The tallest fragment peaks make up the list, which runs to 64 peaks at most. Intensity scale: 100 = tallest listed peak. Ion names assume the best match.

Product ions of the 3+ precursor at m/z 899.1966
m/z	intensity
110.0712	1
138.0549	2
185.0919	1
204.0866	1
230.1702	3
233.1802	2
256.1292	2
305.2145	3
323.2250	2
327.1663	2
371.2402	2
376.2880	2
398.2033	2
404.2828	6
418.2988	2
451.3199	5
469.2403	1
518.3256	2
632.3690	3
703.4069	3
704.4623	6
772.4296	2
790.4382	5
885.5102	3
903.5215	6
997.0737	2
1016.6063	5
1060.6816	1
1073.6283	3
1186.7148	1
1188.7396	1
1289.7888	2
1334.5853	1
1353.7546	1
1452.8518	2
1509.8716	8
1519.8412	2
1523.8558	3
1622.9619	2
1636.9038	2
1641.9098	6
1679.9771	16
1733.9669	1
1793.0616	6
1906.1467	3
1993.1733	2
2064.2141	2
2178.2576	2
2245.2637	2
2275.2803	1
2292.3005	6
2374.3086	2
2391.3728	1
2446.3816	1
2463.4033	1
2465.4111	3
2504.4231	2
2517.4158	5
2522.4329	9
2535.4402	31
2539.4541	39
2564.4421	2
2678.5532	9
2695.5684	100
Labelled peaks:
whole tag 305.21
a1 376.29
b1 404.28
y1 451.32
b2 518.33
b3 632.37
b4 703.41
y4 704.46
b5-H2O 772.43
b5 790.44
b6-H2O 885.51
b6 903.52
b7 1016.61
y7 1060.68
b8 1073.63
b9 1186.71
y8 1188.74
y9 1289.79
y10 1452.85
y11 1509.87
y12 1622.96
y13 1679.98
y14 1793.06
y15 1906.15
y16 1993.17
y17 2064.21
y18 2178.26
b19 2245.26
y19-NH3 2275.28
y19 2292.30
parent 2695.57
Peptide matches:
  [+304.2071]-VNNASLIGLGYTQSLRPGVK[+304.2071] (99%)
Formula: C108[13C]14H205N29[15N]4O34
Calculated monoisotopic mass: 2694.5678 Da
Precursor error: +0.1 ppm
Intensity explained: 59%
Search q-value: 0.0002
From protein: Non-selective voltage-gated ion channel VDAC3 (Vdac3, Q9R1Z0)
Position in protein: 237-256

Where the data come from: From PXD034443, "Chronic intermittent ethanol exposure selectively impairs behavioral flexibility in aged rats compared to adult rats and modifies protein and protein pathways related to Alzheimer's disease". Taxon: Rattus norvegicus. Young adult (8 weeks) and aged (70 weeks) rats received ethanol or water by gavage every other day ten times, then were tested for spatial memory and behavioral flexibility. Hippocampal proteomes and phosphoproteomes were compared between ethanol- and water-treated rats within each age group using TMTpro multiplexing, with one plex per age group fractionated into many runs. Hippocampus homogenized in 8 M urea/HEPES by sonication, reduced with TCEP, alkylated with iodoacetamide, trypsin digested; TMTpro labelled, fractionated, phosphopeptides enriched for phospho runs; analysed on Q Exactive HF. Experimental condition: material: hippocampus; time: young adult (8 weeks old at start); tmt mix: ethanol gavage and water gavage rats; fraction: 22. Digestion: trypsin. The data come from Q Exactive HF.